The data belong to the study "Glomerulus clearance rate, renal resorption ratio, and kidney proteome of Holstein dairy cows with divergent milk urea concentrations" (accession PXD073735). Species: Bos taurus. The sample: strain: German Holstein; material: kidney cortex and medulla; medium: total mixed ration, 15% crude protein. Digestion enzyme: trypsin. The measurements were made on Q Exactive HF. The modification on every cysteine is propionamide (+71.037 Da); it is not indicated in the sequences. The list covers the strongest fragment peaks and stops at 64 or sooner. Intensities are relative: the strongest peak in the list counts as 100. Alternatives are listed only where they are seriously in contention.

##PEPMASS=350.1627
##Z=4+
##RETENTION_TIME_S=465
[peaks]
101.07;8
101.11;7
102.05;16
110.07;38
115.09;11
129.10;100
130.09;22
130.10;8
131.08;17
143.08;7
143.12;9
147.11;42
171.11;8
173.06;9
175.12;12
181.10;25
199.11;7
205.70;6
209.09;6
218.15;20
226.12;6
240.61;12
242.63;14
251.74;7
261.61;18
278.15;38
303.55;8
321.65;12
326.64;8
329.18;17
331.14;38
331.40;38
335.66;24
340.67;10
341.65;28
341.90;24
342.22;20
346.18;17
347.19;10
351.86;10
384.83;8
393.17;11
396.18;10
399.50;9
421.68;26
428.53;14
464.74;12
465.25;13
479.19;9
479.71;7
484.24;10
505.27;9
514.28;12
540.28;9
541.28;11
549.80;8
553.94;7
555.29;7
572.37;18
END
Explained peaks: 147.11 is y1; 218.15 is y2; 347.19 is y3; 242.63 is y4^2+; 555.29 is y5; 278.15 is y5^2+; 335.66 is y6^2+; 393.17 is y7^2+; 421.68 is y8^2+; 479.19 is y9^2+; 396.18 is y11^3+; 428.53 is y12^3+; 321.65 is y12^4+; 129.10 is y1-H2O; 130.09 is y1-NH3; 329.18 is y3-H2O; 101.11 is immonium K; 102.05 is immonium E; 110.07 is immonium H
Possible identities:
1. NPTKDGDDAHEAK 0.99
Mods: none
Calculated mass: 1396.6219 Da
Precursor error: -0.1 ppm
Bond coverage: 11 of 12
Taxon: Bos taurus